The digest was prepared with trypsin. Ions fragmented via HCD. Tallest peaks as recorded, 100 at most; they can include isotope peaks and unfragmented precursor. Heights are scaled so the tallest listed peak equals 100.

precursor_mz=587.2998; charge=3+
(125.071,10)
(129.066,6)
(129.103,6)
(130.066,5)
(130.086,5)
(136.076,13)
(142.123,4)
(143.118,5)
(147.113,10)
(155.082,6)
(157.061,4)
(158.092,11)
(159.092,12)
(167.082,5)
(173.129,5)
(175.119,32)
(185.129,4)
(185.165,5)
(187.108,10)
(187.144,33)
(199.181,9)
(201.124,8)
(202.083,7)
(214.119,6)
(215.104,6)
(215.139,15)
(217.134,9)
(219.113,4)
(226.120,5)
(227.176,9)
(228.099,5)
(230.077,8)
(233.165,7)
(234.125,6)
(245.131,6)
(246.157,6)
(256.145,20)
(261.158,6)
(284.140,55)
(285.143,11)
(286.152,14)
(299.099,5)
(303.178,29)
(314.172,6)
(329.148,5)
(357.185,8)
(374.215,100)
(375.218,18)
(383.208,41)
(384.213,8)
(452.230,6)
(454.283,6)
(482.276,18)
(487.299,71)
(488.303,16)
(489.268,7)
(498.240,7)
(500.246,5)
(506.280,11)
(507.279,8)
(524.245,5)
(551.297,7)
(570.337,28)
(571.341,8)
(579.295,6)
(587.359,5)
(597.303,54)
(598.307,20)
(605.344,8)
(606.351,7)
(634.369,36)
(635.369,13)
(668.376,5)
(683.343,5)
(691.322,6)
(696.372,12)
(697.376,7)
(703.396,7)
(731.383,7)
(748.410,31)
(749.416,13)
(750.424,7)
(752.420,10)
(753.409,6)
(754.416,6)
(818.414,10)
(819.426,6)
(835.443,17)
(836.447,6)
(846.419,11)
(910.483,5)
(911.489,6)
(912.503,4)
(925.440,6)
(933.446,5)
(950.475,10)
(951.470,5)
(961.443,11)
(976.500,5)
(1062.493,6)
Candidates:
#1 PWVVDVNDSNFLAGAR	99%
Mods: none
Formula: C79H118N22O24
Calculated monoisotopic mass: 1758.8689 Da
Cleavages seen: 14 of 15
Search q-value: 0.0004
Order not shown by the fragments: P1-W2
Matched peaks: 129.066 internal-AG, 158.092 y1-17, 159.092 W immonium, 175.119 y1, 185.129 internal-LA, 187.108 internal-VD-28, 202.083 internal-SN, 214.119 internal-VN, 215.104 internal-VD, 230.077 internal-ND, 233.165 internal-FL-28, 246.157 y2, 256.145 a2, 261.158 internal-FL, 284.140 b2, 285.143 b2+i, 286.152 y3-17, 303.178 y3, 314.172 internal-VVD, 329.148 internal-DVN, 357.185 y4-17, 374.215 y4, 375.218 y4+i, 383.208 b3, 384.213 b3+i, 454.283 a4, 482.276 b4, 487.299 y5, 488.303 y5+i, 524.245 y10-17^2, 579.295 b5-18, 597.303 b5, 598.307 b5+i, 634.369 y6, 635.369 y6+i, 668.376 a6, 696.372 b6, 697.376 b6+i, 731.383 y7-17, 748.410 y7, 749.416 y7+i, 750.424 y7+2i, 818.414 y8-17, 835.443 y8, 836.447 y8+i, 925.440 b8, 933.446 y9-17, 950.475 y9, 951.470 y9+i